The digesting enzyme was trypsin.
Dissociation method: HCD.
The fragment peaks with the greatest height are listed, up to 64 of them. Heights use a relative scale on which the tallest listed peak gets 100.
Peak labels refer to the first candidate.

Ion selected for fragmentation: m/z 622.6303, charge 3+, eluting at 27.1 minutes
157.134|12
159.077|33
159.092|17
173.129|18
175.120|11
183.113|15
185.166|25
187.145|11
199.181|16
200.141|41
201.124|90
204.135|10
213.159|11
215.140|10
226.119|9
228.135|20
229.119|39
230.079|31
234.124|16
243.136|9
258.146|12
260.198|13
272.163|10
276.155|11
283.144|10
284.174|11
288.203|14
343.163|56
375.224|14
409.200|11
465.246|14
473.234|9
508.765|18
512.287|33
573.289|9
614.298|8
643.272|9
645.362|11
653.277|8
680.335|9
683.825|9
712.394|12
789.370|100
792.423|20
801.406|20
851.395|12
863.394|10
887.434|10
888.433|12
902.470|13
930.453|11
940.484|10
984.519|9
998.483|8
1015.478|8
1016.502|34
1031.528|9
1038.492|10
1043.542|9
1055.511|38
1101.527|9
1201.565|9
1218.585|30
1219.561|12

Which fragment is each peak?
276.155 -> y2 +EK, 375.224 -> y3 +V, 512.287 -> y4 +H, 712.394 -> y6 +SI, 940.484 -> y8 +NN, 1055.511 -> y9 +D, 1218.585 -> y10 +Y, 159.077 -> b2 +SA, 272.163 -> b3 +L, 258.146 -> y2-H2O, 1038.492 -> y9-NH3, 1201.565 -> y10-NH3, 343.163 -> LDN internal

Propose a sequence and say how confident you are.
SALDNFYDNNSIHVEK
Certainty: 99%

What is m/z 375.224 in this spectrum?
Peak at m/z 375.224, assigned y3: the last 3 residues (VEK), charge 1+.

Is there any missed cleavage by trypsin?
None.

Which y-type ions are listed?
y2, y3, y4, y6, y8, y9 and y10.

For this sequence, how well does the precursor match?
theoretical_mz=622.6270; error=+5.3 ppm.